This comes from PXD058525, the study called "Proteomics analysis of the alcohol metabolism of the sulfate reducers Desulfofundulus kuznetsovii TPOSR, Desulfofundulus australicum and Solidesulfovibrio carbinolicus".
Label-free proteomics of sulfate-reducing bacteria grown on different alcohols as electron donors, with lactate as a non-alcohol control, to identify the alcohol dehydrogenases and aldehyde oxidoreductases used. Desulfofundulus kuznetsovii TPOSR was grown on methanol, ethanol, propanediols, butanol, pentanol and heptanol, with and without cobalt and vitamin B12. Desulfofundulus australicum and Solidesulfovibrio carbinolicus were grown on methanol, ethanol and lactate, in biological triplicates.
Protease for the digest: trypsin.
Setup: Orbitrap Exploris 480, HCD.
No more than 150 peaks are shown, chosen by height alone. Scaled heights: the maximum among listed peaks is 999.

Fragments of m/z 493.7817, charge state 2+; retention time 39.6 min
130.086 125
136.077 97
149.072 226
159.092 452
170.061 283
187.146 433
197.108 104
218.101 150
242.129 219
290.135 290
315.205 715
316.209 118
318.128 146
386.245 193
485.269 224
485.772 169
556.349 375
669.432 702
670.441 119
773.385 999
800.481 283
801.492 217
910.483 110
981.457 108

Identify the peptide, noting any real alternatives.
{"WMLGLAPAK": "99%"}

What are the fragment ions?
y1-NH3 at 130.086, W immonium at 159.092, a2 at 290.135, y3 at 315.205, y3 iso1 at 316.209, b2 at 318.128, y4 at 386.245, precursor-NH3++ at 485.269, precursor-NH3++ iso1 at 485.772, y6 at 556.349, y7 at 669.432, y7 iso1 at 670.441, y8 at 800.481

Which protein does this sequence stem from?
Diaminopimelate epimerase (dapF, A0A4P6I513, Solidesulfovibrio carbinolicus), residues 98 to 106.

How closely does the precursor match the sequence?
Error +7.0 ppm vs. calculated m/z 493.7782.

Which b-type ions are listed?
b2.